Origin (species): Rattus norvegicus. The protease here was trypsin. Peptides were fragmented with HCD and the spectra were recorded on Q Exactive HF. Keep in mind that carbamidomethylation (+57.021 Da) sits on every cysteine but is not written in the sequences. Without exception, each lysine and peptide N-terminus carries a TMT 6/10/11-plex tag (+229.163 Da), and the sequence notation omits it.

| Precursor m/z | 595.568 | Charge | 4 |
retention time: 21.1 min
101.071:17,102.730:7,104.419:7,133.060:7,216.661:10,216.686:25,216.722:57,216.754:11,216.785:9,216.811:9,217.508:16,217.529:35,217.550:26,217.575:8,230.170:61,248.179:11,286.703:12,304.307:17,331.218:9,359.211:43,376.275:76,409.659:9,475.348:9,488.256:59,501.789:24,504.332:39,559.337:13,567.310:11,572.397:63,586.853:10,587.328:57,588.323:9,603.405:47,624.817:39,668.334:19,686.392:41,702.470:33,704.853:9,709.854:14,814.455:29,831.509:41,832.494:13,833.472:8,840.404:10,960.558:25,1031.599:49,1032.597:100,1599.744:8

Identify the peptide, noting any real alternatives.
1. EKGNDMDSTQDQPVK (prob. 0.99)

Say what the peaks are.
101.07 [imm Q], 230.17 [cleaved tag], 286.70 [y3^2], 331.22 [a1], 359.21 [b1], 376.28 [y1], 475.35 [y2], 501.79 [b5^2], 567.31 [b6^2], 572.40 [y3], 624.82 [b7^2], 668.33 [b8^2], 709.85 [b9-H2O^2], 840.40 [b11^2]

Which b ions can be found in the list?
b1, b5, b6, b7, b8 and b11.